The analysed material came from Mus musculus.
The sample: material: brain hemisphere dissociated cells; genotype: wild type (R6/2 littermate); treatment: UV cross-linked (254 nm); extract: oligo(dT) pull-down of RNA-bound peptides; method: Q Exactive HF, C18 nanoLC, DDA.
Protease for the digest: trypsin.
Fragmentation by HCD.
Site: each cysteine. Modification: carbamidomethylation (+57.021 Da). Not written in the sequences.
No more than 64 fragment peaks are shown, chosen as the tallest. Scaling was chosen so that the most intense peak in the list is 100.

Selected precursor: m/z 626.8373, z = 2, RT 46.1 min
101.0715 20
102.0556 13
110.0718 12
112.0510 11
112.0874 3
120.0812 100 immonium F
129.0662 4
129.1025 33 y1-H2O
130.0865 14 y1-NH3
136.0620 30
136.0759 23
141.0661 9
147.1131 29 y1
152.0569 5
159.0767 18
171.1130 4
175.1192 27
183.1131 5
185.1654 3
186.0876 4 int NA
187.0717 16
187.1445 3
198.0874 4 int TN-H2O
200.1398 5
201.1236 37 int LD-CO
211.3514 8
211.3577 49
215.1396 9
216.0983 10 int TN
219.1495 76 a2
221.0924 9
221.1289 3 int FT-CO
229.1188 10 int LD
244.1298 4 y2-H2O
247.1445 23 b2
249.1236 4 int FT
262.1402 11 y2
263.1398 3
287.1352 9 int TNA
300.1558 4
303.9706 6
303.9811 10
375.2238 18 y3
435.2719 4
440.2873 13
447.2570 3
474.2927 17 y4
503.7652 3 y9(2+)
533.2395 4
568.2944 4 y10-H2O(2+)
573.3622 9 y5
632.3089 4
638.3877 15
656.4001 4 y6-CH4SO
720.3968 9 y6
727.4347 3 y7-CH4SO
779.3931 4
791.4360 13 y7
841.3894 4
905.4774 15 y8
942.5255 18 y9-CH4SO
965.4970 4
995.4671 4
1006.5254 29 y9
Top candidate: VFTNAM(+15.99)VVLDK (99%)
PTMs: oxidation on M6
Formula: C56H93N13O17S
Theoretical neutral mass: 1251.6533 Da
Mass error: +5.4 ppm
Matched intensity: 58%
Cleavages seen: 9 of 10
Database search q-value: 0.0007
Protein: Ras-specific guanine nucleotide-releasing factor 1 (Rasgrf1, P27671)
Location: 671-681
Organism: Mus musculus
Observed mass: 1251.660 Da